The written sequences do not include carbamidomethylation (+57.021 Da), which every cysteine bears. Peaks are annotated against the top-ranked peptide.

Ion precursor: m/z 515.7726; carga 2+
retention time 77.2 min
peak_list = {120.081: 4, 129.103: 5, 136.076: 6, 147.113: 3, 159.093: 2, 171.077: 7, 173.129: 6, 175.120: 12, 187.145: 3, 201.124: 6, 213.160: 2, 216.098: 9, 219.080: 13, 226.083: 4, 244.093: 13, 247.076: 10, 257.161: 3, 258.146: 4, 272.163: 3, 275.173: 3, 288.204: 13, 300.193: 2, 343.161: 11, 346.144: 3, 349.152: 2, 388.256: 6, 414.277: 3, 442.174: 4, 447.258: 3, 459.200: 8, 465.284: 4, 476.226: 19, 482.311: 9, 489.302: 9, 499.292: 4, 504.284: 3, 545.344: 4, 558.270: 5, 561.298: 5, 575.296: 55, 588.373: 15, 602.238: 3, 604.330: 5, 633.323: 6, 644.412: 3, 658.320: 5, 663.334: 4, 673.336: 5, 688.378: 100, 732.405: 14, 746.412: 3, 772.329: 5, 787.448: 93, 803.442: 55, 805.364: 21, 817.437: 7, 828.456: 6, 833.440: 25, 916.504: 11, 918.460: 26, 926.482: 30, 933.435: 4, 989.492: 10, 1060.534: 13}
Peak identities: 159.093 = imm. W | 175.120 = y1 | 213.160 = VI internal | 216.098 = a2 | 226.083 = b2-H2O | 244.093 = b2 | 343.161 = b3 | 459.200 = y3-NH3 | 476.226 = y3 | 558.270 = y4-NH3 | 575.296 = y4 | 688.378 = y5 | 787.448 = y6
ID: NEVIVWDR [very strong, 99%]
Mods: none; Matched intensity: 44%; Bond coverage: 5 of 7; Protein's organism: Toxoplasma gondii; Precursor neutral mass: 1029.531 Da; Residues the ladder does not order: N1-E2, W6-D7

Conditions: Species in the dataset: Homo sapiens and Toxoplasma gondii RH. Protease for the digest: trypsin. Instrument | Q Exactive HF.